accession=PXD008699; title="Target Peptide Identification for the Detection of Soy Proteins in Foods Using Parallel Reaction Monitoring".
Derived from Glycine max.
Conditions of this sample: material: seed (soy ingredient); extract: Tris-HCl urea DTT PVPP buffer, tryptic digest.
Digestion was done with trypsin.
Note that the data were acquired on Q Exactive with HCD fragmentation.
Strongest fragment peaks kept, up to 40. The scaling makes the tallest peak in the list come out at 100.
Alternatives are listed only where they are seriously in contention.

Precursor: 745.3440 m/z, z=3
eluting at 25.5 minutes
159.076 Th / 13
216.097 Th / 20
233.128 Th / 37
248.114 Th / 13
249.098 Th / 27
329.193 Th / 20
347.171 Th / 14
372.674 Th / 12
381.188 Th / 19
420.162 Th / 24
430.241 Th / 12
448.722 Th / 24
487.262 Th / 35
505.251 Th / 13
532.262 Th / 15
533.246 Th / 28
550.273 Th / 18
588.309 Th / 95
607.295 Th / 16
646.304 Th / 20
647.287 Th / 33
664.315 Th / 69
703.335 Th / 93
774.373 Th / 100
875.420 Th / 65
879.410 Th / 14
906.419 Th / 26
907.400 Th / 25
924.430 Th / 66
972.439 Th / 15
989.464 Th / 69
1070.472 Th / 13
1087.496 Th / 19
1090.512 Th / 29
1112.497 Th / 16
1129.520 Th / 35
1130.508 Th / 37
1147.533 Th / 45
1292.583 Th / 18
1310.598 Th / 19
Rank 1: QHGNIGGPYYGTNTADTGTGPR
Confidence: very high
Chemical formula: C94H140N30O34
Precursor error: -2.1 ppm
Bond coverage: 15 of 21
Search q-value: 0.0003
Order not shown by the fragments: Q1-I5, G20-R22
Matched peaks:
159.076 Th / 13 [GT internal]
216.097 Th / 20 [TN internal]
233.128 Th / 37 [unassigned]
248.114 Th / 13 [b2-H2O]
249.098 Th / 27 [b2-NH3]
329.193 Th / 20 [y3]
347.171 Th / 14 [unassigned]
372.674 Th / 12 [b8-NH3²⁺]
381.188 Th / 19 [b8²⁺]
420.162 Th / 24 [b4-NH3]
430.241 Th / 12 [y4]
448.722 Th / 24 [unassigned]
487.262 Th / 35 [y5]
505.251 Th / 13 [unassigned]
532.262 Th / 15 [b5-H2O]
533.246 Th / 28 [b5-NH3]
550.273 Th / 18 [b5]
588.309 Th / 95 [y6]
607.295 Th / 16 [b6]
646.304 Th / 20 [b7-H2O]
647.287 Th / 33 [b7-NH3]
664.315 Th / 69 [b7]
703.335 Th / 93 [y7]
774.373 Th / 100 [y8]
875.420 Th / 65 [y9]
879.410 Th / 14 [unassigned]
906.419 Th / 26 [b9-H2O]
907.400 Th / 25 [b9-NH3]
924.430 Th / 66 [b9]
972.439 Th / 15 [y10-NH3]
989.464 Th / 69 [y10]
1070.472 Th / 13 [b10-NH3]
1087.496 Th / 19 [b10]
1090.512 Th / 29 [y11]
1112.497 Th / 16 [unassigned]
1129.520 Th / 35 [y12-H2O]
1130.508 Th / 37 [y12-NH3]
1147.533 Th / 45 [y12]
1292.583 Th / 18 [y13-H2O]
1310.598 Th / 19 [y13]